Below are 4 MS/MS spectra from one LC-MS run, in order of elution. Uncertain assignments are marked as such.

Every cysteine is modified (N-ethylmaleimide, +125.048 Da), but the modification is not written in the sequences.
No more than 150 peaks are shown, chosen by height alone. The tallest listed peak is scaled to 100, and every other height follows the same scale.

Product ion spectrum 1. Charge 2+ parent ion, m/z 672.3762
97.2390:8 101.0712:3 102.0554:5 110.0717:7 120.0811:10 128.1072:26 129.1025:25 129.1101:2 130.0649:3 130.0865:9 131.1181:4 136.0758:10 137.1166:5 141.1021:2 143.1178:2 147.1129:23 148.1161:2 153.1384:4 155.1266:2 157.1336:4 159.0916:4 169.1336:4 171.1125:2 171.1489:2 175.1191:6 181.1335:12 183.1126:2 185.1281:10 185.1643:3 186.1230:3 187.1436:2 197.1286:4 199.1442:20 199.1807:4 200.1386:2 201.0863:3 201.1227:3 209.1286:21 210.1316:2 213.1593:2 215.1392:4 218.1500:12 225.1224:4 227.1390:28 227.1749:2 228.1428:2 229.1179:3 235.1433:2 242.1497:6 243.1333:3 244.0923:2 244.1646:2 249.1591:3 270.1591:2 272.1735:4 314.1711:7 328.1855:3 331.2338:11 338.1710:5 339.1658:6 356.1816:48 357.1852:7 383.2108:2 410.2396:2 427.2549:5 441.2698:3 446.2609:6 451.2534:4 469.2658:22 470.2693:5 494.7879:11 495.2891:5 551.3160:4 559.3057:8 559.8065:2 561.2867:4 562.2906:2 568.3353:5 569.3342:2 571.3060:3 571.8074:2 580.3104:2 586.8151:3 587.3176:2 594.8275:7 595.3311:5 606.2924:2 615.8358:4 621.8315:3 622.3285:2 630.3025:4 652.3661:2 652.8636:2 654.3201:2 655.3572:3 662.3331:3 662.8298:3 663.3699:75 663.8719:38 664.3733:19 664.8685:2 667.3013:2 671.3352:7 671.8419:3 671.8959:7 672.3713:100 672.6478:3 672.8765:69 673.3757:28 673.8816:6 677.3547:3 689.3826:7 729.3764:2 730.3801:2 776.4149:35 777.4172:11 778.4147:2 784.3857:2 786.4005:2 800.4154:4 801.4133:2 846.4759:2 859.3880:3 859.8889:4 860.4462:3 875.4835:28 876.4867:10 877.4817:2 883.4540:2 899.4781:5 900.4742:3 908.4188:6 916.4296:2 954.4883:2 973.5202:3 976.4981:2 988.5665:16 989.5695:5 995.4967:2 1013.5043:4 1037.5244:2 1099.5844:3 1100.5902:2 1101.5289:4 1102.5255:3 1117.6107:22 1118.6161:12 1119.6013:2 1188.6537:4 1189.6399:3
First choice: [Acetyl]-LAELVSKDDLAK (leaning)
Peak labels: {"672.3713": "parent++", "663.3699": "parent-H2O++", "672.8765": "parent++ M+1", "356.1816": "b3", "663.8719": "parent-H2O++ M+1", "776.4149": "y7", "227.1390": "b2", "875.4835": "y8", "673.3757": "parent++ M+2", "128.1072": "a1", "129.1025": "y1-H2O", "147.1129": "y1", "1117.6107": "y10", "469.2658": "b4", "209.1286": "b2-H2O", "199.1442": "a2", "664.3733": "parent-H2O++ M+2", "988.5665": "y9", "1118.6161": "y10 M+1", "218.1500": "y2", "494.7879": "y9++", "777.4172": "y7 M+1", "331.2338": "y3", "876.4867": "y8 M+1", "185.1281": "LA internal", "130.0865": "y1-NH3", "559.3057": "y10++", "314.1711": "AEL internal", "594.8275": "y11++", "689.3826": "y6", "357.1852": "b3 M+1", "446.2609": "y4", "673.8816": "parent++ M+3", "495.2891": "y9++ M+1", "470.2693": "b4 M+1", "989.5695": "y9 M+1", "338.1710": "b3-H2O", "102.0554": "E immonium", "568.3353": "b5", "595.3311": "y11++ M+1", "1188.6537": "y11", "215.1392": "EL-CO internal", "561.2867": "y5", "157.1336": "LA-CO internal", "225.1224": "EL-H2O internal", "451.2534": "b4-H2O", "201.1227": "y2-NH3", "201.0863": "AE internal", "229.1179": "DL internal", "328.1855": "a3", "243.1333": "EL internal", "185.1643": "LV-CO internal", "441.2698": "a4", "129.1101": "a1 M+1", "995.4967": "b9-H2O", "778.4147": "y7 M+2", "559.8065": "y10++ M+1", "210.1316": "b2-H2O M+1", "148.1161": "y1 M+1", "562.2906": "y5 M+1", "228.1428": "b2 M+1", "213.1593": "LV internal", "200.1386": "y2-H2O", "569.3342": "b5 M+1"}

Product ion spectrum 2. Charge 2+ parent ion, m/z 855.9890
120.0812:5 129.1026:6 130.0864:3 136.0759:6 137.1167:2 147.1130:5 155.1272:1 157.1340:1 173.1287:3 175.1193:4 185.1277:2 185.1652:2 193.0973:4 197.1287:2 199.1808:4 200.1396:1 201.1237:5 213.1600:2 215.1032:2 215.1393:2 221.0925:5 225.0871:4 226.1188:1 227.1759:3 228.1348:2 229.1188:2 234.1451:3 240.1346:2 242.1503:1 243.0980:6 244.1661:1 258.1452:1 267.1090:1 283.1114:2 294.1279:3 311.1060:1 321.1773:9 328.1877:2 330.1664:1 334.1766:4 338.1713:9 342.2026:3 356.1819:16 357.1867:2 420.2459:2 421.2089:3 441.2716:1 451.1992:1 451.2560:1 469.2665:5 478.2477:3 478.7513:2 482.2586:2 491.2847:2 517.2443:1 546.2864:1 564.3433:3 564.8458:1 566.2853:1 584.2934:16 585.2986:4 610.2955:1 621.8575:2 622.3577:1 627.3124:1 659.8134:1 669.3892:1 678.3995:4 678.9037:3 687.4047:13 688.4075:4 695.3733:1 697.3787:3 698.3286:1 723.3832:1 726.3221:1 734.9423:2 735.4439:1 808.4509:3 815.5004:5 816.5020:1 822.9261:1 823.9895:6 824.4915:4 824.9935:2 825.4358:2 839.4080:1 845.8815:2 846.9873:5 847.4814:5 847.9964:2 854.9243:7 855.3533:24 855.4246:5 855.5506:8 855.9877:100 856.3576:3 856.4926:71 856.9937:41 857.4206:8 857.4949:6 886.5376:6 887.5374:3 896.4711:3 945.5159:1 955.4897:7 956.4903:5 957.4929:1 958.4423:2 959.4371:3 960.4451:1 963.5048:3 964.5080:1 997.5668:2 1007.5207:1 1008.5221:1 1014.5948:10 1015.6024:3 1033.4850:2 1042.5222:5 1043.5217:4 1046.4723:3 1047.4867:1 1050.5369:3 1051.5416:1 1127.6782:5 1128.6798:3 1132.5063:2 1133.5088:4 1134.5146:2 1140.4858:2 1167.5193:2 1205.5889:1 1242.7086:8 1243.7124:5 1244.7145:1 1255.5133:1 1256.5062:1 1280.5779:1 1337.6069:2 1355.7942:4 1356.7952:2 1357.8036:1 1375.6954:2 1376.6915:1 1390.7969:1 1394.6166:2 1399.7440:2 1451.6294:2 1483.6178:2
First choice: [Delta:H(2)C(2)]-ESIIDIQAKPVAVSSK (fairly confident)
Protein: Aspartate--tRNA ligase, cytoplasmic (AspRS, Q9XYM1)
Peak labels: {"855.9877": "parent++", "856.4926": "parent++ M+1", "856.9937": "parent++ M+2", "356.1819": "b3", "584.2934": "b5", "687.4047": "y7", "1014.5948": "y10", "321.1773": "y3", "338.1713": "b3-H2O", "1242.7086": "y12", "243.0980": "b2", "857.4949": "parent++ M+3", "129.1026": "y1-H2O", "886.5376": "y9", "1127.6782": "y11", "815.5004": "y8", "1243.7124": "y12 M+1", "469.2665": "b4", "846.9873": "parent-H2O++", "847.4814": "parent-H2O++ M+1", "201.1237": "SI internal", "147.1130": "y1", "678.3995": "y13++", "199.1808": "II-CO internal", "585.2986": "b5 M+1", "1355.7942": "y13", "225.0871": "b2-H2O", "688.4075": "y7 M+1", "678.9037": "y13++ M+1", "697.3787": "b6", "896.4711": "b8", "1128.6798": "y11 M+1", "564.3433": "y11++", "227.1759": "II internal", "234.1451": "y2", "342.2026": "IID internal", "1015.6024": "y10 M+1", "173.1287": "SI-CO internal", "887.5374": "y9 M+1", "130.0864": "y1-NH3", "240.1346": "AVS-H2O internal", "1356.7952": "y13 M+1", "229.1188": "ID internal", "357.1867": "b3 M+1", "491.2847": "y5", "997.5668": "y10-NH3", "734.9423": "y14++", "825.4358": "b7", "420.2459": "y4", "621.8575": "y12++", "328.1877": "a3", "215.1032": "a2", "197.1287": "PV internal", "816.5020": "y8 M+1", "735.4439": "y14++ M+1", "451.2560": "b4-H2O", "258.1452": "AVS internal", "242.1503": "IQ internal", "1390.7969": "b13", "564.8458": "y11++ M+1", "1244.7145": "y12 M+2", "566.2853": "b5-H2O", "200.1396": "AK internal", "1357.8036": "y13 M+2", "669.3892": "y7-H2O", "441.2716": "a4", "622.3577": "y12++ M+1"}

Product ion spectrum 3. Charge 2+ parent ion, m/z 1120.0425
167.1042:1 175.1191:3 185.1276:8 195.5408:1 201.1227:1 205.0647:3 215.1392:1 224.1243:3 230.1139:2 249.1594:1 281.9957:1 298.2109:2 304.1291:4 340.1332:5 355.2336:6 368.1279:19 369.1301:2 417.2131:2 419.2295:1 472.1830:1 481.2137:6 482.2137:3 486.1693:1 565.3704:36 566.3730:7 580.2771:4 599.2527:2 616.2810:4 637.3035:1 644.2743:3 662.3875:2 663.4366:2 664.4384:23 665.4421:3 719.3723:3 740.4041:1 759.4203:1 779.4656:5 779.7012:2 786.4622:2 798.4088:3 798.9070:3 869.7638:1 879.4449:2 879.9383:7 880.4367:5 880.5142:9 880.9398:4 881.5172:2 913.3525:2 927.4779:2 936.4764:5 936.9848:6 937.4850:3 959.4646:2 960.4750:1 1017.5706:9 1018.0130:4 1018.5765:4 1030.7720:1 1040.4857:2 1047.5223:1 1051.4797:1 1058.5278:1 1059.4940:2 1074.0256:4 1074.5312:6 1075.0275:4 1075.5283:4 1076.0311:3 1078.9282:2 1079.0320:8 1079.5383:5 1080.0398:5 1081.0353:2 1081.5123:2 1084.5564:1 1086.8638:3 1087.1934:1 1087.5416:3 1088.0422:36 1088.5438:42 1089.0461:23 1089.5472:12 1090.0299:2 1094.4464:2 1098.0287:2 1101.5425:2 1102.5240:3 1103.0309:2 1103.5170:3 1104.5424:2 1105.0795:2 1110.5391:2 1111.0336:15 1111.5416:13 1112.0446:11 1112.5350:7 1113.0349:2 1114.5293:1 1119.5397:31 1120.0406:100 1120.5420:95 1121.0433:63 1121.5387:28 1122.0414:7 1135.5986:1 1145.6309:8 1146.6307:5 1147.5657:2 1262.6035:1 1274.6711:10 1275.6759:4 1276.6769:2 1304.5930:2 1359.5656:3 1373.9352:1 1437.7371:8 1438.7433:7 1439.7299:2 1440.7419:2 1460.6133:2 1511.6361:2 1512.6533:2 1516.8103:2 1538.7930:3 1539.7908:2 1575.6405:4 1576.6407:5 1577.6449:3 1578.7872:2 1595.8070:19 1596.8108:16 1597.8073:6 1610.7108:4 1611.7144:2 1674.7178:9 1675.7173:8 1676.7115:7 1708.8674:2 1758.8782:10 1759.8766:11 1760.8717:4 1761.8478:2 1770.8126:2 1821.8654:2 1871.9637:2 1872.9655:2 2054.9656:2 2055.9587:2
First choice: M[Oxidation]GYLYGTYEQHTDVPLGIR[Label:13C(6)15N(4)] (confident)
Elemental formula: C94[13C]6H149N21[15N]4O31S | Protein: Nuclear protein localization protein 4 homolog (Npl4, Q9VBP9)
Peak labels: {"1120.0406": "parent++", "1120.5420": "parent++ M+1", "1121.0433": "parent++ M+2", "1088.5438": "parent-CH4SO++ M+1", "1088.0422": "parent-CH4SO++", "565.3704": "y5", "1121.5387": "parent++ M+3", "664.4384": "y6", "1089.0461": "parent-CH4SO++ M+2", "368.1279": "b3", "1595.8070": "y14", "1596.8108": "y14 M+1", "1111.0336": "parent-H2O++", "1111.5416": "parent-H2O++ M+1", "1089.5472": "parent-CH4SO++ M+3", "1759.8766": "y15 M+1", "1112.0446": "parent-H2O++ M+2", "1758.8782": "y15", "1274.6711": "y11", "1017.5706": "y9", "880.5142": "y8", "1674.7178": "b14", "185.1276": "y1", "1675.7173": "b14 M+1", "1145.6309": "y10", "1437.7371": "y12", "879.9383": "y15++", "566.3730": "y5 M+1", "1438.7433": "y12 M+1", "1676.7115": "b14 M+2", "481.2137": "b4", "1597.8073": "y14 M+2", "936.9848": "y16++ M+1", "355.2336": "y3", "779.4656": "y7", "880.4367": "y15++ M+1", "340.1332": "a3", "936.4764": "y16++", "1146.6307": "y10 M+1", "1576.6407": "b13 M+1", "1575.6405": "b13", "1275.6759": "y11 M+1", "1760.8717": "y15 M+2", "580.2771": "b5-CH4SO", "880.9398": "y15++ M+2", "616.2810": "a5", "1018.0130": "y17++", "1018.5765": "y9 M+1", "1610.7108": "b14-CH4SO", "304.1291": "b3-CH4SO", "1538.7930": "y13", "798.9070": "y14++ M+1", "798.4088": "y14++", "1359.5656": "b11", "482.2137": "b4 M+1", "1577.6449": "b13 M+2", "937.4850": "y16++ M+2", "644.2743": "b5", "205.0647": "b2", "719.3723": "y12++", "665.4421": "y6 M+1", "1511.6361": "b13-CH4SO", "1872.9655": "y16 M+1", "1611.7144": "b14-CH4SO M+1", "1871.9637": "y16", "881.5172": "y8 M+1", "927.4779": "y16-H2O++", "417.2131": "b4-CH4SO", "2054.9656": "b18", "1539.7908": "y13 M+1", "2055.9587": "b18 M+1", "1276.6769": "y11 M+2", "1578.7872": "y14-NH3", "1094.4464": "b9", "1460.6133": "b12", "369.1301": "b3 M+1", "298.2109": "y2"}

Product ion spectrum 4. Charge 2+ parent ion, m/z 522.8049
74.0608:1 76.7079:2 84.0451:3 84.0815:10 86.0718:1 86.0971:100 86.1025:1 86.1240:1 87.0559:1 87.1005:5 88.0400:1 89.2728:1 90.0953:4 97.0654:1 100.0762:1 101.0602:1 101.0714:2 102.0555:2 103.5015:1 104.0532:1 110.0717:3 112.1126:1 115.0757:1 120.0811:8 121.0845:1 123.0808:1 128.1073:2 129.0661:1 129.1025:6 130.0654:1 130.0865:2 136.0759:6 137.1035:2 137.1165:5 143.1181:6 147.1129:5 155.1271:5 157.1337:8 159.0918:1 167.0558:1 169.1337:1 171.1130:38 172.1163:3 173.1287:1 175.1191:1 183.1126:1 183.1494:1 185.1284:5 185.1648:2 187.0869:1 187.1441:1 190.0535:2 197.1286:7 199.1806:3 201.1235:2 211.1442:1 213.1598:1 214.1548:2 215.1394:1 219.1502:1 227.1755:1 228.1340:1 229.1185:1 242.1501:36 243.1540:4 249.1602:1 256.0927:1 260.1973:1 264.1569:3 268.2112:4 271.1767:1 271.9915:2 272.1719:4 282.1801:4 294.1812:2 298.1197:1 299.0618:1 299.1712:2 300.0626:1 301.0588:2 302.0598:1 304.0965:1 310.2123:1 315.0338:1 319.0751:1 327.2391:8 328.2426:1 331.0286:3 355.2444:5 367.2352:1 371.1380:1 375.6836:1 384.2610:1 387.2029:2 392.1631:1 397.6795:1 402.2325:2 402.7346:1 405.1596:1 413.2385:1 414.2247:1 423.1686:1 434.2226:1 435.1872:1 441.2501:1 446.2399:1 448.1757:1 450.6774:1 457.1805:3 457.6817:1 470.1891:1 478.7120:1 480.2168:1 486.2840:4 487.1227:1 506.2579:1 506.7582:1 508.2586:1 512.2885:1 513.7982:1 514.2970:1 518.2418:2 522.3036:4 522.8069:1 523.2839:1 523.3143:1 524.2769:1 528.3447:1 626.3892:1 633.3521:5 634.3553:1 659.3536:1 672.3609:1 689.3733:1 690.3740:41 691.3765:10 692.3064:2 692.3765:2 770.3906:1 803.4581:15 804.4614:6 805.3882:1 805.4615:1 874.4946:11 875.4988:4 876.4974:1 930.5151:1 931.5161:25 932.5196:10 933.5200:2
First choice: LGALGFMSLK[Label:13C(6)15N(2)] (confident)
Elemental formula: C42[13C]6H81N9[15N]2O12S | Protein: Carboxylic ester hydrolase (alpha-Est7, Q9VIB5)
Peak labels: {"86.0971": "L/I immonium", "171.1130": "b2", "242.1501": "b3", "931.5161": "y9", "803.4581": "y7", "874.4946": "y8", "932.5196": "y9 M+1", "120.0811": "F immonium", "157.1337": "AL-CO internal", "143.1181": "a2", "804.4614": "y7 M+1", "155.1271": "y1", "633.3521": "y5", "355.2444": "y3", "185.1284": "AL internal", "137.1165": "y1-H2O", "486.2840": "y4", "875.4988": "y8 M+1", "268.2112": "y2", "243.1540": "b3 M+1", "172.1163": "b2 M+1", "299.1712": "GALG internal", "933.5200": "y9 M+2", "101.0714": "GA-CO internal", "402.2325": "y7++", "214.1548": "a3", "201.1235": "SL internal", "173.1287": "SL-CO internal", "522.8069": "parent++", "423.1686": "GFMS internal", "805.4615": "y7 M+2", "634.3553": "y5 M+1", "104.0532": "M immonium", "876.4974": "y8 M+2", "129.0661": "GA internal", "183.1126": "SL-H2O internal", "513.7982": "parent-H2O++", "402.7346": "y7++ M+1", "514.2970": "parent-H2O++ M+1", "672.3609": "b7-H2O", "121.0845": "F immonium M+1"}

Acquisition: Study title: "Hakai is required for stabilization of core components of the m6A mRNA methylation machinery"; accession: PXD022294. In terms of species, the sample is from Drosophila melanogaster. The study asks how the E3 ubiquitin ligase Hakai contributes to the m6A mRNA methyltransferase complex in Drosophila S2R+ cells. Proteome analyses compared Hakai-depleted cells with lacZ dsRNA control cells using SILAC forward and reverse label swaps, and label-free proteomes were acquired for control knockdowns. Sample details: strain: S2R+; material: cells; silac mix: Hakai knockdown (heavy) vs lacZ control knockdown (light), forward. Protein digestion was performed with trypsin. Measured on Q Exactive Plus (HCD).